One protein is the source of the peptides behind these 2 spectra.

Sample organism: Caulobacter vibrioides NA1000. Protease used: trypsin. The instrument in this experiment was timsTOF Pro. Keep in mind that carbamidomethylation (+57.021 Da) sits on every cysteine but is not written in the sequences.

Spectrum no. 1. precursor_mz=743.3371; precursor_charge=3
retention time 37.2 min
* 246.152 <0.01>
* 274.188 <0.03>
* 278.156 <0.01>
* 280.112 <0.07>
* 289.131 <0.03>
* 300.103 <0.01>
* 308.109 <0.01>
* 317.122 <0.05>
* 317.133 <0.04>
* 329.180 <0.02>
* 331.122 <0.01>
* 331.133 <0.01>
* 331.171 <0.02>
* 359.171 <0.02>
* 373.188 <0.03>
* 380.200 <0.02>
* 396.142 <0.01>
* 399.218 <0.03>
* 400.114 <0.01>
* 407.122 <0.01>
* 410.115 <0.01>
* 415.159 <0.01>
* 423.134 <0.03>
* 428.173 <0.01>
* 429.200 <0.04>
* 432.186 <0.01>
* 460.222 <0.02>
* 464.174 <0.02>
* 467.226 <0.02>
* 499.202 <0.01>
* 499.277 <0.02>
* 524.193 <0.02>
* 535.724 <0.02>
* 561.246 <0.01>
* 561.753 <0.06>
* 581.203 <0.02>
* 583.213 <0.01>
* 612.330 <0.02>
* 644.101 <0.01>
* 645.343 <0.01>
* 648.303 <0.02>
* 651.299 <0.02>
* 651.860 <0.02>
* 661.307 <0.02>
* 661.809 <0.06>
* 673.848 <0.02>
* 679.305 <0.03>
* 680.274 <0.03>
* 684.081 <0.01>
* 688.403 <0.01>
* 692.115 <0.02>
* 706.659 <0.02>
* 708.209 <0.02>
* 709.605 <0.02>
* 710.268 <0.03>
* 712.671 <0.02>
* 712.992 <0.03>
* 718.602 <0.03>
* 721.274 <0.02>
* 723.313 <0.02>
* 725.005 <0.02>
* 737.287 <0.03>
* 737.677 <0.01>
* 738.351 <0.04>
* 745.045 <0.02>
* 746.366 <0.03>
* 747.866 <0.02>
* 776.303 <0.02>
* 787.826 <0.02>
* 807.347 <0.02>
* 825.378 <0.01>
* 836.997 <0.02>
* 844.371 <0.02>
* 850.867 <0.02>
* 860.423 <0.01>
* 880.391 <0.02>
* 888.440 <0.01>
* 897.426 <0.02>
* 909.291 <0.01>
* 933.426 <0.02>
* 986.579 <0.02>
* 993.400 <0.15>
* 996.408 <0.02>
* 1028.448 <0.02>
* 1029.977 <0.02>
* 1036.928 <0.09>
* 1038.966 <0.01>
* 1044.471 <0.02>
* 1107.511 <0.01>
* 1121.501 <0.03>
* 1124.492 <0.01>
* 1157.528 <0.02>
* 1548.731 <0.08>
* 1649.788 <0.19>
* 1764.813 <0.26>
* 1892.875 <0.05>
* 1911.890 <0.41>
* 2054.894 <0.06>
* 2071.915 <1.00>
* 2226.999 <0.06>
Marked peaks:
y19 2071.915
y18 1911.890
y17 1764.813
y16 1649.788
y9 993.400
y15 1548.731
internal-CF-CO 280.112
y19-NH3 2054.894
b3 317.133
b6 680.274
a3 289.131
internal-CFD 423.134
b7 737.287
y10 1121.501
y14++ 746.366
y12++ 661.307
b8-H2O 776.303
internal-TGGI 329.180
y10++ 561.246
parent-NH3+++ 737.677
b11 1107.511
y2 278.156
internal-CF 308.109
Sequence: GVCFDTGGISIKPADGMEDMK [0.99]

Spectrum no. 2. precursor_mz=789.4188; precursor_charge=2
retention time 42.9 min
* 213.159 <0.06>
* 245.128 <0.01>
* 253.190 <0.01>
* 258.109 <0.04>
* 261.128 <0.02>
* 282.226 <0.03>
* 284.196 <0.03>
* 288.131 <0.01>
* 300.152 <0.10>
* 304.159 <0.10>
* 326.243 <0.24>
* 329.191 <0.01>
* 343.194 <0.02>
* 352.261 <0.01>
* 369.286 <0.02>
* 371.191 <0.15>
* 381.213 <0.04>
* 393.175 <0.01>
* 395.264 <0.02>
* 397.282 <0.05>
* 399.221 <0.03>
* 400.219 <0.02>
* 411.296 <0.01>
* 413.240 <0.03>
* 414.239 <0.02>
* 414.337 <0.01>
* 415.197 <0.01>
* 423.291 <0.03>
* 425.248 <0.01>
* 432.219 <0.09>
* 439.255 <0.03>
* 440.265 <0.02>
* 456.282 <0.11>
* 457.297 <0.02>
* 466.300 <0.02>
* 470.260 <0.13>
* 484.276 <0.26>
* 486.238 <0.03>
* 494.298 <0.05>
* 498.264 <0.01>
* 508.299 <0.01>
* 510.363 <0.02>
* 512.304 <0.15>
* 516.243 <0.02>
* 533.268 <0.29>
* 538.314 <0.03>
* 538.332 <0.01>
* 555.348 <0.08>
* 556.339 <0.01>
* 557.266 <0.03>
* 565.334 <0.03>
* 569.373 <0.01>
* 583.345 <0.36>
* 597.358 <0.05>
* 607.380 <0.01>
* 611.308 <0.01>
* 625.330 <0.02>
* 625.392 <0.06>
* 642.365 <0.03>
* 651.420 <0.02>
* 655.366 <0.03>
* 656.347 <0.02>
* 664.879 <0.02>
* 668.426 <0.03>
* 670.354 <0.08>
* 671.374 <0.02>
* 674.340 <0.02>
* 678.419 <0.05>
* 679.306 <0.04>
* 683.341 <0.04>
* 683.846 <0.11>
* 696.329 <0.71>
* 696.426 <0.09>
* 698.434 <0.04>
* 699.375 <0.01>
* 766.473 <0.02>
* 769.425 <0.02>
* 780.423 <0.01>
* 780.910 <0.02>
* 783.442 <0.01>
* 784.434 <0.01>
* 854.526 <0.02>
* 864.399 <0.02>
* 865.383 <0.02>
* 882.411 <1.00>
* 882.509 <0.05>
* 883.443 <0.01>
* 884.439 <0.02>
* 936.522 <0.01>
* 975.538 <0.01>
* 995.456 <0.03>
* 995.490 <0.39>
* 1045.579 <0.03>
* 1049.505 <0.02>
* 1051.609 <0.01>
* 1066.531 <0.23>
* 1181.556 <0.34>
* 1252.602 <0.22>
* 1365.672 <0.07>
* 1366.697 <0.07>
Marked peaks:
y6 882.411
y5 696.329
y7 995.490
b6 583.345
y9 1181.556
y4 533.268
b3 326.243
y8 1066.531
y10 1252.602
internal-LADA 371.191
b5 512.304
internal-LAD 300.152
y2 304.159
b7 696.426
y3 432.219
a6 555.348
y11 1365.672
b2 213.159
b4 397.282
b8 882.509
b5-H2O 494.298
b7-H2O 678.419
y11++ 683.341
internal-QE 258.109
y5-NH3 679.306
internal-VLA 284.196
b9 1045.579
internal-VLAD 399.221
b6-H2O 565.334
a4 369.286
y8-NH3 1049.505
y6-H2O 864.399
y11-H2O++ 674.340
y6-NH3 865.383
parent-NH3++ 780.910
y4-NH3 516.243
y3-NH3 415.197
internal-YTQ 393.175
parent-H2O++ 780.423
Sequence: LVLADALWYTQER [0.99]

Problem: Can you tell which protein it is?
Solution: Probable cytosol aminopeptidase (pepA, Q9A7M9).

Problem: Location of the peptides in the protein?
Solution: GVCFDTGGISIKPADGMEDMK (259-279), LVLADALWYTQER (345-357).

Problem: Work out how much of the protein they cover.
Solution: The peptides include 34 of the 493 residues of the protein (7%).